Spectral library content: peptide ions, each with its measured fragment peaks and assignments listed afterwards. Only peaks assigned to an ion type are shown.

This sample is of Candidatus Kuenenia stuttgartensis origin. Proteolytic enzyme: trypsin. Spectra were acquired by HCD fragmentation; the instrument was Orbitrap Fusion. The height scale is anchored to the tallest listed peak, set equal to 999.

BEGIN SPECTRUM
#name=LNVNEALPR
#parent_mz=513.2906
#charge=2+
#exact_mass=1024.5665
|MZ|Abundance|ion|
|---|---|---|
|175.120|69|y1|
|186.125|106|int. NV-CO|
|200.141|94|a2|
|211.109|171|b2-NH3|
|214.120|75|int. NV|
|228.136|738|b2|
|244.094|46|int. NE|
|255.147|115|y2-NH3|
|272.173|326|y2|
|282.183|61|int. ALP|
|310.178|26|b3-NH3|
|315.132|48|int. NEA|
|327.205|62|b3|
|385.258|168|y3|
|424.221|31|b4-NH3|
|456.295|416|y4|
|553.265|27|b5-NH3|
|567.328|52|y5-H2O|
|585.339|380|y5|
|682.355|81|y6-NH3|
|699.383|999|y6|
|781.424|35|y7-NH3|
|798.452|850|y7|
|895.468|71|y8-NH3|
|912.496|280|y8|
END SPECTRUM
Estimated probability: 0.99

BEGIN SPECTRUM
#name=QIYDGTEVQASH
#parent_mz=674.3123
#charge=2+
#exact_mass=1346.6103
|MZ|Abundance|ion|
|---|---|---|
|136.077|668|Y immonium|
|156.078|478|y1|
|214.156|999|a2|
|224.141|206|b2-H2O|
|225.100|88|y2-H2O|
|225.125|60|b2-NH3|
|242.151|277|b2|
|243.110|310|y2|
|279.099|226|int. YD|
|314.148|308|y3|
|336.121|88|int. YDG|
|387.205|75|b3-H2O|
|388.189|69|b3-NH3|
|424.197|113|y4-H2O|
|425.180|212|y4-NH3|
|442.207|255|y4|
|502.234|132|b4-H2O|
|541.276|279|y5|
|652.309|65|y6-H2O|
|665.311|480|p-H2O++|
|670.319|208|y6|
|771.369|115|y7|
|789.346|128|b7-H2O|
|810.379|93|y8-H2O|
|828.390|514|y8|
|888.415|101|b8-H2O|
|925.407|105|y9-H2O|
|943.417|451|y9|
|1016.474|120|b9-H2O|
|1087.512|88|b10-H2O|
|1088.464|92|y10-H2O|
|1106.481|758|y10|
|1174.544|95|b11-H2O|
END SPECTRUM
Estimated probability: 0.99